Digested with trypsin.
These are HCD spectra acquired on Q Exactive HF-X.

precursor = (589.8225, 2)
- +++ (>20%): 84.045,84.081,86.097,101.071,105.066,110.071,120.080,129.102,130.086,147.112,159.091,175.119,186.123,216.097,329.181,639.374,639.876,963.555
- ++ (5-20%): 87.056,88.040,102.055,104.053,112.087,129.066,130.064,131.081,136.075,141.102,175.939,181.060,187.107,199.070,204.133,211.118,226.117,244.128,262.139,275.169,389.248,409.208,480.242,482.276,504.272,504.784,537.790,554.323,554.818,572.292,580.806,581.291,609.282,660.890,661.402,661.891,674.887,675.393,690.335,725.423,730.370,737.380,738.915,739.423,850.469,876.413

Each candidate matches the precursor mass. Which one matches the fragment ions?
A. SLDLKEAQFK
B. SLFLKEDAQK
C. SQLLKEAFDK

Candidate C. Matched fragment ions of the b and y series: 1 for A, 2 for B and 11 for C.

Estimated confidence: 0.99
Fragment annotation:
- y1, 147.11
- y2, 262.14
- y3, 409.21
- y4, 480.24
- y5, 609.28
- y6, 737.38
- y7, 850.47
- y8, 963.56
- y8^2, 482.28
- b2, 216.10
- b3, 329.18
- y1-H2O, 129.10
- y1-NH3, 130.09
- y2-H2O, 244.13
- y9-NH3^2, 537.79
- b2-NH3, 199.07
- immonium E-H2O, 84.05
- immonium K-NH3, 84.08
- immonium L/I, 86.10
- immonium D, 88.04
- immonium Q, 101.07
- immonium E, 102.06
- immonium F, 120.08